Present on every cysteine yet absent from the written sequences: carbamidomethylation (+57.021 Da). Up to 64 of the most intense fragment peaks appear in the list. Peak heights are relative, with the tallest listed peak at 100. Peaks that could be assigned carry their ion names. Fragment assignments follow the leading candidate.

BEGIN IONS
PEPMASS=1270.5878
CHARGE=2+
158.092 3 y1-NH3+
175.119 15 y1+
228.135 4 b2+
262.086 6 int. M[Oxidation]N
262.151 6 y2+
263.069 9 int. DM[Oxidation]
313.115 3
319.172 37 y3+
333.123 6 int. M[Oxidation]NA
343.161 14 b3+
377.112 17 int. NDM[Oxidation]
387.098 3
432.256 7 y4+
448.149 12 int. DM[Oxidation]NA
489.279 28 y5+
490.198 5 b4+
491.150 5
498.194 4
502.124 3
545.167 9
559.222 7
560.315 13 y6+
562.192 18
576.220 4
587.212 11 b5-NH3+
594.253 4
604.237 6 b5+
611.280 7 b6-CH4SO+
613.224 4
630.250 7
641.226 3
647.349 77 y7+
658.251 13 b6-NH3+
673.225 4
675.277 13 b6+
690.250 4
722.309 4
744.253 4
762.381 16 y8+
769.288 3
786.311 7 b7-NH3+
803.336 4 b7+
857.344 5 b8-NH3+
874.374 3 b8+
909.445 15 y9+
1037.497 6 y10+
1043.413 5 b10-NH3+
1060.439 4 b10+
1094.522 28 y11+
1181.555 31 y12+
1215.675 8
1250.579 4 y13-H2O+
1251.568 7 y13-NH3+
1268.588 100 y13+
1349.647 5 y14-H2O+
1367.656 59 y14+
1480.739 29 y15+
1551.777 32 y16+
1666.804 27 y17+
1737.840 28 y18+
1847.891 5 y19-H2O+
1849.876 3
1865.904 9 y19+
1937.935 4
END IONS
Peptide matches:
1. INDM[Oxidation]NAQADALVSSGQFDSAGIGSR, 0.99
Chemical formula: C103H166N32O41S | Monoisotopic mass: 2539.1609 Da | Error: +0.1 ppm | Share of listed intensity explained: 87% | Cleavages seen: 23 of 24 | From protein: Spectrin alpha chain isoform X1 (LOC118262349, A0A9R0DVP7) | Residues: 1687-1711 | Observed mass: 2539.161 Da

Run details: Organisms in this study: Spodoptera frugiperda and Trichoplusia ni. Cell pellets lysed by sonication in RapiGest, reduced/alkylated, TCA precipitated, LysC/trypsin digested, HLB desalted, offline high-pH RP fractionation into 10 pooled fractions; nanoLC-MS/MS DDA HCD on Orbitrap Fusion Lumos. Recorded for this sample: strain: Sf21; material: cells; extract: tryptic peptides, high pH reversed-phase prefractionated; method: MaxQuant Andromeda peak list, HCD FTMS. Cleaved with trypsin. Peaks come from MaxQuant's processed lists, in which most multiply charged fragments are given as 1+.